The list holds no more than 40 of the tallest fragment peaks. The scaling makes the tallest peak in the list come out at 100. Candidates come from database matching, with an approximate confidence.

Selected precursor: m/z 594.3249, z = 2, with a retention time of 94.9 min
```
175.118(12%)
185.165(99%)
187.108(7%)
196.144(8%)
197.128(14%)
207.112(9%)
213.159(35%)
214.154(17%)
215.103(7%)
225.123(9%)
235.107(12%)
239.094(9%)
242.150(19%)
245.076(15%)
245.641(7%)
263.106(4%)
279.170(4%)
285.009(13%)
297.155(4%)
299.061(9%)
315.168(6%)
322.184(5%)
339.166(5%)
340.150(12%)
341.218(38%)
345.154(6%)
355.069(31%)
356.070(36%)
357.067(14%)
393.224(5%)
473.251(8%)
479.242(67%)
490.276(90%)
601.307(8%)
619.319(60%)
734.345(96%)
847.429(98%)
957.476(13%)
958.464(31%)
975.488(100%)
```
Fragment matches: 975.49 = y8 | 185.17 = a2 | 847.43 = y7 | 734.35 = y6 | 490.28 = y4 | 479.24 = y8-H2O++ | 619.32 = y5 | 341.22 = b3 | 213.16 = b2 | 958.46 = y8-NH3 | 242.15 = int(IQ) | 214.15 = int(IQ-CO) | 245.08 = int(DE) | 957.48 = y8-H2O | 175.12 = y1 | 601.31 = y5-H2O | 473.25 = y4-NH3 | 322.18 = y2 | 393.22 = y3
Potential peptides: {"VIQIDEPAFR": "almost certain, 99%"}
Modified residues: none; Calculated monoisotopic mass: 1186.6346 Da; Mass error: +0.5 ppm; Cleavages seen: 8 of 9; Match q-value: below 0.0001; Order not fixed by the main ion series: V1-I2

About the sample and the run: Sampled organism(s): Aquifex aeolicus. Sample conditions: strain: VF5; material: cells; medium: SME mineral medium with thiosulfate under H2/CO2; time: late exponential phase; extract: total protein extract (5% SDS), S-Trap digestion. Cleaved with trypsin. MS2 spectra: HCD, acquired on Q Exactive.